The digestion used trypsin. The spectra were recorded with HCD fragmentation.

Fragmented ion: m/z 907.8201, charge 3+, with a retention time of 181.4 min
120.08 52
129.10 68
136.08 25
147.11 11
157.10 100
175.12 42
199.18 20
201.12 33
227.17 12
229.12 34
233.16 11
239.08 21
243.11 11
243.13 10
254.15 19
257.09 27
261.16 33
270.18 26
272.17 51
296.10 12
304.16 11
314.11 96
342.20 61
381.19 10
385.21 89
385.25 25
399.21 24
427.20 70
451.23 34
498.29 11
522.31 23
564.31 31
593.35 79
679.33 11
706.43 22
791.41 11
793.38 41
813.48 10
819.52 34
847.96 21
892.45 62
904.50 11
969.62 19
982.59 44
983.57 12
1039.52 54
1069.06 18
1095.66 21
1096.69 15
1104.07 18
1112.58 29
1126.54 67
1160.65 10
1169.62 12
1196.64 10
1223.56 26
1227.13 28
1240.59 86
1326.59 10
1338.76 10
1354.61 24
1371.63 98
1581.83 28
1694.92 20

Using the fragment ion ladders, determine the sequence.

The precursor sits at m/z 907.8201 with charge 3+, so the neutral mass is 2720.438 Da.

y series (read from the C-terminus; start 19.018, water plus a proton):
y1 175.12: +156.10 = R
y2 272.17: +97.05 = P
y3 385.25: +113.08 = L/I
y4 522.31: +137.06 = H
y5 593.35: +71.04 = A
y6 706.43: +113.08 = L/I
y7 819.52: +113.09 = L/I
y8 982.59: +163.07 = Y
y9 1095.66: +113.07 = L/I
y? 1581.83: +486.17 = a gap, left open
y? 1694.92: +113.09 = L/I
Remainder from the last y ion to MH+: 1026.53 = a gap, left open

b ladder from the N-terminus, baseline proton = 1.007:
b? 157.10: +156.09 = a gap (could be R, or G + V, in either order)
b? 270.18: +113.08 = L/I
b? 385.21: +115.03 = D
b? 498.29: +113.08 = L/I

Joining the ladders at b 498.29 and y 1694.92: 529.24 = a gap, left open

Putting the steps together: [156.09]LDL[529.24]L[486.17]LYLLAHLPR. This is not a full sequence. L = Leu or Ile.

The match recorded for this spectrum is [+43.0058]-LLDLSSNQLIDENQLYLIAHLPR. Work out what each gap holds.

156.09 = [+43.0058]-L (calculated 156.090)
529.24 = SSNQL (calculated 529.250)
486.17 = DENQ (calculated 486.171)
Peptide mass: 2720.450 Da (calculated).

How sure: 0.99
Fragment assignments:
mz,ion
129.10,a(1)
136.08,Imm-Y
157.10,b(1)
175.12,y(1)
270.18,b(2)
272.17,y(2)
342.20,LDL internal
385.21,b(3)
385.25,y(3)
498.29,b(4)
522.31,y(4)
593.35,y(5)
706.43,y(6)
791.41,y(13)++
819.52,y(7)
847.96,y(14)++
904.50,y(15)++
982.59,y(8)
1069.06,y(18)++
1095.66,y(9)
1104.07,y(19)-NH3++
1112.58,y(19)++
1581.83,y(13)
1694.92,y(14)